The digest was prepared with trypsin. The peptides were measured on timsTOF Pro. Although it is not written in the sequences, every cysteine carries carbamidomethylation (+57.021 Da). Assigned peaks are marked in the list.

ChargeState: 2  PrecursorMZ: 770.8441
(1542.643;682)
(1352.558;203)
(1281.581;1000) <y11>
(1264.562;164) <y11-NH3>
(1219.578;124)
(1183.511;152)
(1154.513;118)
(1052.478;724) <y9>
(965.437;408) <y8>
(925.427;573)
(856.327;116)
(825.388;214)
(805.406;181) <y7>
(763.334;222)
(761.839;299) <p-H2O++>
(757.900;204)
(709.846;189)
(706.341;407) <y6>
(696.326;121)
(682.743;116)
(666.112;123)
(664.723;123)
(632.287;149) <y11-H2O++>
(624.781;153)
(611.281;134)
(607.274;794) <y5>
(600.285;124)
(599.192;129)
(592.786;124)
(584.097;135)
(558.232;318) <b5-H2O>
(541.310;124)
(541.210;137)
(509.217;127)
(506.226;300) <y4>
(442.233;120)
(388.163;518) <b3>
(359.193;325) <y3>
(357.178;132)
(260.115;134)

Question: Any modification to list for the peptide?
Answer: Yes, the peptide is modified: oxidation on M10.

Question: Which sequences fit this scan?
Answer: CVQTSCVVTM[Oxidation]PDK (confident)

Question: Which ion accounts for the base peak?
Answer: m/z 1281.581 = y11; the last 11 residues (QTSCVVTMPDK), charge 1+.